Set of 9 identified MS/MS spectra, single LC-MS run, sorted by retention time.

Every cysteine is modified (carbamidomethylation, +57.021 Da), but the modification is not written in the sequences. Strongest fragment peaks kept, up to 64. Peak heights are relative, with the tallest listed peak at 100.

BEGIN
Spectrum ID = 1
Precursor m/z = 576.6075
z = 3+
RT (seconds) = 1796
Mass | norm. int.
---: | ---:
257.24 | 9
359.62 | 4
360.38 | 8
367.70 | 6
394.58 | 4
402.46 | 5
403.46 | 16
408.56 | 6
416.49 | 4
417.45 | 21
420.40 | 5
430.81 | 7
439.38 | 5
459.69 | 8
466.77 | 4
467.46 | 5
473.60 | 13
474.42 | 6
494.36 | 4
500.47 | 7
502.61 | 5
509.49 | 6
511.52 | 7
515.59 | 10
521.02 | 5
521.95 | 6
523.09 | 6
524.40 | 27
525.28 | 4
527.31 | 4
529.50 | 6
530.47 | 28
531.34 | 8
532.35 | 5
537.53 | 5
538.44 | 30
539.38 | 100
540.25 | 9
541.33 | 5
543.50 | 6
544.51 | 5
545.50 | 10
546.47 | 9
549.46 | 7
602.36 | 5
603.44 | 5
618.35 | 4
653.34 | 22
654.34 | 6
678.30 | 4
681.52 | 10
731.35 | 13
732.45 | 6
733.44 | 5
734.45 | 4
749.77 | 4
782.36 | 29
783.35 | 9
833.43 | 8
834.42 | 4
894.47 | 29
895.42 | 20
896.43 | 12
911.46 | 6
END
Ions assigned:
y5: 653.34
y6 +E: 782.36
y11++: 681.52
b7++: 367.70
b8 +V: 833.43
b8++: 417.45
b9++ +I: 473.60
b10++ or y14+++: 538.44
y5 M+1: 654.34
y6 M+1: 783.35
b8 M+1: 834.42
Best candidate: DGGHRPNVIEGEYER
Conf.: 99%
Could also be: none
Mods: none | Chemical formula: C72H110N24O26 | Intensity explained: 24% | Protein match: Membrane protein FxsA (PP_1359, Q88N57) | Residues the ladder does not order: D1-H4, R5-N7, G11-R15

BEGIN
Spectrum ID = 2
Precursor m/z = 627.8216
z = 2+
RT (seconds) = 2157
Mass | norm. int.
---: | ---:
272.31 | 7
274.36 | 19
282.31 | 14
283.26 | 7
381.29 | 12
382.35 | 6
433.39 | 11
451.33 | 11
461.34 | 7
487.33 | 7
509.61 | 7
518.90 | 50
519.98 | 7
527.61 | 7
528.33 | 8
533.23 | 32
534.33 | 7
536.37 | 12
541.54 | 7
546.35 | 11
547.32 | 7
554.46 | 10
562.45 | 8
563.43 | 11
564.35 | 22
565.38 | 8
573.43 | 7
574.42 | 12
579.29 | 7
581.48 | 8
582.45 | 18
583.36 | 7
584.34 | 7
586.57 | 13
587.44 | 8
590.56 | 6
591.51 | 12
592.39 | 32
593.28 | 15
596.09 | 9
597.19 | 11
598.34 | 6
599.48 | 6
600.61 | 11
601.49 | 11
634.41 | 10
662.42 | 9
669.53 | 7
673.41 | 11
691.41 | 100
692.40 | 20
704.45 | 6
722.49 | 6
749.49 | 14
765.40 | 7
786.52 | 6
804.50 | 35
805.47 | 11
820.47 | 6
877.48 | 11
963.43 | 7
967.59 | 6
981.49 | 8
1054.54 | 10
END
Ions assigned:
y2 +VR: 274.36
y5 +GSD: 533.23
y6 +T: 634.41
y7 +G: 691.41
y8 +I: 804.50
y9 +Y: 967.59
y10 +S: 1054.54
b4: 451.33
b5 +I: 564.35
b7 +GT: 722.49
b10 +GSD: 981.49
y7-H2O: 673.41
y8-H2O: 786.52
y10-H2O++: 518.90
b5-H2O: 546.35
b7-H2O: 704.45
b10-H2O: 963.43
a5: 536.37
y5 M+1: 534.33
b5 M+1: 565.38
y7 M+1: 692.40
y8 M+1: 805.47
Best candidate: LSSYIGTGSDVR
Conf.: 90%
Could also be: none
Mods: none | Chemical formula: C53H87N15O20 | Intensity explained: 50% | Protein match: OmpA family protein (PP_4198, Q88FA0) | Residues the ladder does not order: L1-S2, G8-D10, V11-R12

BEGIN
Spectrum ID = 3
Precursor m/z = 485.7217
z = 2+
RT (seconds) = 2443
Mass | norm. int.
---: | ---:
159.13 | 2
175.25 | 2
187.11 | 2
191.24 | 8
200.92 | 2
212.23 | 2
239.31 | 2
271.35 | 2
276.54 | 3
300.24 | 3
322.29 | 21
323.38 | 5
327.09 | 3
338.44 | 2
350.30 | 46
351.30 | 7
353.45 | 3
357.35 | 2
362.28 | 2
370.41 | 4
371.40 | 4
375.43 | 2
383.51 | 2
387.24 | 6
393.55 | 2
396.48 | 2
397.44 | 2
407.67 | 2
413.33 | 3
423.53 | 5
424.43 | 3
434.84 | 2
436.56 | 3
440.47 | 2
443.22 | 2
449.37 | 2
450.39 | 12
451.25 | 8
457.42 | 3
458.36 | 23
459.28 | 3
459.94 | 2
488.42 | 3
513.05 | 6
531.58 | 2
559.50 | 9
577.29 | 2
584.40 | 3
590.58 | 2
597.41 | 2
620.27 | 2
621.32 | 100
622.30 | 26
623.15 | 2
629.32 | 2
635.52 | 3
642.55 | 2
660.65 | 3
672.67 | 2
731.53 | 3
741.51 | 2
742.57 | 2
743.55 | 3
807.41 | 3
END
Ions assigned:
y3 +PDR: 387.24
y4 +A: 458.36
y5 +Y: 621.32
y6 +W: 807.41
b2 +YW: 350.30
b4 +YA: 584.40
a2: 322.29
W immonium: 159.13
b2 M+1: 351.30
y4 M+1: 459.28
y5 M+1: 622.30
Best candidate: YWYAPDR
Conf.: 95%
Could also be: none
Mods: none | Chemical formula: C47H59N11O12 | Intensity explained: 60% | Protein match: Carbamoyltransferase (PP_4944, Q88D83) | Residues the ladder does not order: P5-R7

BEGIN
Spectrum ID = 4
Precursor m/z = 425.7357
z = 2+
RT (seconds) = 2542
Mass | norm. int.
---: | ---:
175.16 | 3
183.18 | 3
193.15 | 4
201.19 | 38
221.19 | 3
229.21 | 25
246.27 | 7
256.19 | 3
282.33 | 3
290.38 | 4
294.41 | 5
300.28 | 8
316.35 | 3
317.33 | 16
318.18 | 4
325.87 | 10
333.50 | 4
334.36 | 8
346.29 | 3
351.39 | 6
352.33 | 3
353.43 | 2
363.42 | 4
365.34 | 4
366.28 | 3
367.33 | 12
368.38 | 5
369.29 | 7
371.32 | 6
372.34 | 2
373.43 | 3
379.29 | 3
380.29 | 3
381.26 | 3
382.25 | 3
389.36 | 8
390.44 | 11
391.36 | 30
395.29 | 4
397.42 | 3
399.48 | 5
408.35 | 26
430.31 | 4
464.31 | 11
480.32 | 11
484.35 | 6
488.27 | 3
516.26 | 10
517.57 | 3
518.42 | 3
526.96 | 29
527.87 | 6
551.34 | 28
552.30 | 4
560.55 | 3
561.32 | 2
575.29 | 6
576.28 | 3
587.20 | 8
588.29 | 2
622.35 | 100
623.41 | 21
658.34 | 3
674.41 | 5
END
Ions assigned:
y3 +GYK: 367.33
y4 +L: 480.32
y5 +A: 551.34
y6 +A: 622.35
b2 +DL: 229.21
b3 +A: 300.28
b4 +A: 371.32
b5 +L: 484.35
a2: 201.19
y5 M+1: 552.30
y6 M+1: 623.41
Best candidate: DLAALGYK
Conf.: 98%
Could also be: none
Mods: none | Chemical formula: C39H63N9O12 | Intensity explained: 45% | Protein match: Dienelactone hydrolase family protein (PP_1184, Q88NM3) | Residues the ladder does not order: D1-L2, G6-K8

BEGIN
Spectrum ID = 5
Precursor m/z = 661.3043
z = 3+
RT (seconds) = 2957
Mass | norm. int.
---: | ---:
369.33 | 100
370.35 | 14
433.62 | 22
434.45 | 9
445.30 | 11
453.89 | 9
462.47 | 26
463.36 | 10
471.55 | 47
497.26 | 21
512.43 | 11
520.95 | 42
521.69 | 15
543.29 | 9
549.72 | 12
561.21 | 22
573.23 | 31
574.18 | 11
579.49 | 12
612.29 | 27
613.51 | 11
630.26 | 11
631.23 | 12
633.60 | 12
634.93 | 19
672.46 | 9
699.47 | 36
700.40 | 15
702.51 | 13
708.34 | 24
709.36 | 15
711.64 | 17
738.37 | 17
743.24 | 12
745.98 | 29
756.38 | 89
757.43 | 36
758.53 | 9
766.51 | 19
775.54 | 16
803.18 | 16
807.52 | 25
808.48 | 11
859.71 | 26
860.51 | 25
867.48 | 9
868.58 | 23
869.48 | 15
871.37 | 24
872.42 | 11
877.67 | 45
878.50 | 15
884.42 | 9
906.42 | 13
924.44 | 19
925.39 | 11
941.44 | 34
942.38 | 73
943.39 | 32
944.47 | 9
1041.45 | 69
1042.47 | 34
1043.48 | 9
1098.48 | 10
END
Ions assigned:
y3 +PPR: 369.33
y4 +Q: 497.26
y5 +D: 612.29
y6 +S: 699.47
y7 +G: 756.38
y8 +Q: 884.42
y9 +G: 941.44
y10++ +V: 520.95
y13++ +FYA: 711.64
y15++ +GA: 775.54
y17++ +GM(+15.99): 877.67
b6: 561.21
b7 +F: 708.34
b8 +Y: 871.37
b9 +A: 942.38
b10 +V: 1041.45
b11 +G: 1098.48
b11++: 549.72
b15++: 743.24
b16++ +Q: 807.52
y9++ or b9++: 471.55
b9-H2O or y9-NH3: 924.44
y3 M+1: 370.35
y6 M+1: 700.40
y7 M+1: 757.43
b8 M+1: 872.42
b9 M+1: 943.39
b10 M+1: 1042.47
Best candidate: DLGM(+15.99)GAFYAVGQGSDQPPR
Conf.: 99%
Could also be: none
Mods: oxidation on M4 | Chemical formula: C85H128N24O29S | Intensity explained: 63% | Protein match: Probable cytosol aminopeptidase (pepA, Q88P73) | Residues the ladder does not order: D1-L2, G3-M4, G5-A6, P17-R19

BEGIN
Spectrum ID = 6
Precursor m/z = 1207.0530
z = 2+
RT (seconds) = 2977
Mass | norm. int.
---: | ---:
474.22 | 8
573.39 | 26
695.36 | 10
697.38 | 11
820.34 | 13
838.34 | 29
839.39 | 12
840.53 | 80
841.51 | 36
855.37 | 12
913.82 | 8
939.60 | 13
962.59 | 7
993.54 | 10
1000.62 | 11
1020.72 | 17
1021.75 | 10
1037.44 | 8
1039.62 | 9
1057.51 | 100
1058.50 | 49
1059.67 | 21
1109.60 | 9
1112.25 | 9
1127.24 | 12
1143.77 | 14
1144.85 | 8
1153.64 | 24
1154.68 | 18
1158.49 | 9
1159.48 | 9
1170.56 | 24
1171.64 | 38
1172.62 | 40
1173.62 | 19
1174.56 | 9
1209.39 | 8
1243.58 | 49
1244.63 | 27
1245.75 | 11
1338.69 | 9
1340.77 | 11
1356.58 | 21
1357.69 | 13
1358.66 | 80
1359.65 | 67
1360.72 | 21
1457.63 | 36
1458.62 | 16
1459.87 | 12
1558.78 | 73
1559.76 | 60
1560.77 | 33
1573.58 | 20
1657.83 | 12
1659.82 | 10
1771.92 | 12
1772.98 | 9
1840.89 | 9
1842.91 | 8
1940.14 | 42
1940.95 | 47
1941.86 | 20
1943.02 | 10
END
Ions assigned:
y5: 573.39
y8 +PAV: 840.53
y9 +C: 1000.62
y10 +G: 1057.51
y11 +D: 1172.62
y12 +A: 1243.58
y13 +D: 1358.66
y14 +V: 1457.63
y15 +T: 1558.78
y16 +V: 1657.83
y17 +N: 1771.92
y18 +A: 1842.91
y19 +P: 1940.14
y22++ +PDT: 1127.24
b4: 474.22
b8: 855.37
b11 +TVD: 1170.56
b13 +AD: 1356.58
b15 +GC: 1573.58
b18 +PAV: 1840.89
y10-H2O: 1039.62
b8-NH3: 838.34
b10-H2O: 1037.44
b8-NH3 M+1: 839.39
y8 M+1: 841.51
y10 M+1: 1058.50
y11 M+1: 1173.62
y12 M+1: 1244.63
b13 M+1: 1357.69
y13 M+1: 1359.65
y14 M+1: 1458.62
y15 M+1: 1559.76
y17 M+1: 1772.98
y19 M+1: 1940.95
Best candidate: CPDTPANVTVDADGCPAVAEVVR
Conf.: 99%
Could also be: none
Mods: only the fixed ones | Chemical formula: C99H161N29O37S2 | Intensity explained: 72% | Protein match: Outer membrane porin F (oprF, Q88L46) | Residues the ladder does not order: P2-T4, P16-V18, A19-R23

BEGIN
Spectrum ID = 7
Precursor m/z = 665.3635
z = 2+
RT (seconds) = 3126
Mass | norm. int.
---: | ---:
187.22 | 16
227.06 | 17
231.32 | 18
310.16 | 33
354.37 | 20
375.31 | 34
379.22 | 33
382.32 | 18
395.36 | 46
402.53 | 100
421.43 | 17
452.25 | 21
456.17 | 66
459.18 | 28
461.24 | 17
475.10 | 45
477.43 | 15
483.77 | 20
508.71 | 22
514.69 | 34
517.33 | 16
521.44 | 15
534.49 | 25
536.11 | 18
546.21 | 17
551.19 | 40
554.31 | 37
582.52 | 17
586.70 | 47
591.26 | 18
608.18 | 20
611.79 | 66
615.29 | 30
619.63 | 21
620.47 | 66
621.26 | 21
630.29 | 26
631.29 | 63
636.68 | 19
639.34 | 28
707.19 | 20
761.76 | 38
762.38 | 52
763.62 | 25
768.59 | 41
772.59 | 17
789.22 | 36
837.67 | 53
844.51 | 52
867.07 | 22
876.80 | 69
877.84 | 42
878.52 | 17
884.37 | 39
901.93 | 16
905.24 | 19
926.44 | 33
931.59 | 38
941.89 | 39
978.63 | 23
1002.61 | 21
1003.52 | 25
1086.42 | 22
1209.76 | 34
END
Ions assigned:
y3 +VEK: 375.31
y7: 761.76
y9 +GL: 931.59
y10 +A: 1002.61
b5: 456.17
b9: 884.37
b3-H2O: 310.16
Best candidate: IDVAGLDVTAVEK
Conf.: 90%
Could also be: none
Mods: none | Chemical formula: C58H100N14O21 | Intensity explained: 13% | Protein match: Polysaccharide exported protein (PP_3126, Q88I75) | Residues the ladder does not order: I1-V3, D7-T9, V11-K13

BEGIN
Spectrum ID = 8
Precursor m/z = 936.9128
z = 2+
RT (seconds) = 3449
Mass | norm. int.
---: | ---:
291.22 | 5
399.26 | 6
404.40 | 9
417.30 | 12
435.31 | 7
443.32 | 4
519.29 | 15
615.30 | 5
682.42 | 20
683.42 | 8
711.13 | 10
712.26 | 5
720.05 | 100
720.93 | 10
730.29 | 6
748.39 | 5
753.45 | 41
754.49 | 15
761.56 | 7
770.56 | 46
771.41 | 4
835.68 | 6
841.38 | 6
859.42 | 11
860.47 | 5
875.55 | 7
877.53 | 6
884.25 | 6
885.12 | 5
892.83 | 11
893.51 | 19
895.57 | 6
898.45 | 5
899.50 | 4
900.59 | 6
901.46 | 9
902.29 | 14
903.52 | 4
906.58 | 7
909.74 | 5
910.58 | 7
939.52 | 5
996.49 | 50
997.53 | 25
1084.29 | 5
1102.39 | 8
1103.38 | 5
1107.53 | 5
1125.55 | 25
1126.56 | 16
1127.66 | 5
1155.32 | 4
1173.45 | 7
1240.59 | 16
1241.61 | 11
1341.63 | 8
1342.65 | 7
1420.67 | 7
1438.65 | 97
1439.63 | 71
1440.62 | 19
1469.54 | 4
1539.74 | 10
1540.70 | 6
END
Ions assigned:
y3 +SGK: 291.22
y4 +L: 404.40
y5 +D: 519.29
y6 +Y: 682.42
y7 +A: 753.45
y8 +W: 939.52
y9 +G: 996.49
y10 +E: 1125.55
y11 +D: 1240.59
y12 +T: 1341.63
y13 +P: 1438.65
y13++: 720.05
y14 +T: 1539.74
y14++: 770.56
b4: 435.31
b7 +PTD: 748.39
b8 +E: 877.53
b13: 1469.54
y10-H2O: 1107.53
y13-H2O: 1420.67
y13-H2O++: 711.13
b4-H2O: 417.30
b6-H2O: 615.30
b7-H2O: 730.29
b8-H2O: 859.42
b10-H2O: 1102.39
b11-H2O: 1173.45
y6 M+1: 683.42
y7 M+1: 754.49
b8-H2O M+1: 860.47
y9 M+1: 997.53
b10-H2O M+1: 1103.38
y10 M+1: 1126.56
y11 M+1: 1241.61
y12 M+1: 1342.65
y13 M+1: 1439.63
y14 M+1: 1540.70
Best candidate: EGFTPTDEGWAYDLSGK
Conf.: 99%
Could also be: none
Mods: none | Chemical formula: C84H117N19O30 | Intensity explained: 78% | Protein match: OmpA family protein (PP_4669, Q88DZ9) | Residues the ladder does not order: E1-F3, S15-K17

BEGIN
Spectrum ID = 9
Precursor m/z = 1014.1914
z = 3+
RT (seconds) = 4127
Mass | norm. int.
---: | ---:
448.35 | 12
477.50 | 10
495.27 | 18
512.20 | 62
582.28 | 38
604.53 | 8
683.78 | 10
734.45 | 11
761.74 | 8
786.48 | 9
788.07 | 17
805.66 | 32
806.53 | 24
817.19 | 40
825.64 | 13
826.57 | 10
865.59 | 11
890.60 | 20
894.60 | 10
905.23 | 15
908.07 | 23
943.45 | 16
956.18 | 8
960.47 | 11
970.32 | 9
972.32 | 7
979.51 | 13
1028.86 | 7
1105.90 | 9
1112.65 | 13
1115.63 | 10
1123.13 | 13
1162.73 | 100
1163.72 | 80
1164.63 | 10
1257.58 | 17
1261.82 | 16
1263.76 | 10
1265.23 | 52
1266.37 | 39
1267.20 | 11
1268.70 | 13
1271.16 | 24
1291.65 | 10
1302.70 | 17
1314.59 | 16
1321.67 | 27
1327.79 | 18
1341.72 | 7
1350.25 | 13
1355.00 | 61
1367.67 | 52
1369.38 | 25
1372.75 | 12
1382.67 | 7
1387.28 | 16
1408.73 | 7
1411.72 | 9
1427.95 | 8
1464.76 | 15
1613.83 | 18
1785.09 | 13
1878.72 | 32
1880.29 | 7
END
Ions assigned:
y4: 448.35
y8: 805.66
y11 +PFL: 1162.73
y11++: 582.28
y13 +FV: 1408.73
y25++: 1265.23
y26++ +I: 1321.67
y27++ +G: 1350.25
b6: 512.20
b18++: 817.19
b19++ +F: 890.60
b20 +V: 1878.72
b6-NH3: 495.27
b21-H2O++: 979.51
y12 or b26++: 1261.82
y11 M+1: 1163.72
Best candidate: GGQVGIPADPEPAESAGVFVPFLGTQALTSK
Conf.: 90%
Could also be: none
Mods: none | Chemical formula: C137H214N34O44 | Intensity explained: 44% | Protein match: Lipid A biosynthesis lauroyl acyltransferase (PP_0063, Q88RR6) | Residues the ladder does not order: G1-V4, P7-V18, P21-L23, G24-A27, L28-K31

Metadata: Organism of origin: Pseudomonas putida KT2440. Sample details: strain: KT2440; material: PHA granules; medium: M63 nitrogen-limited minimal medium with 15 mM sodium octanoate; time: 24 hours; extract: sucrose gradient granule isolation. Protein cleavage by trypsin. Note that the data were acquired on LTQ Orbitrap Velos with CID fragmentation. MS2 resolution: low (0.5 m/z tolerance).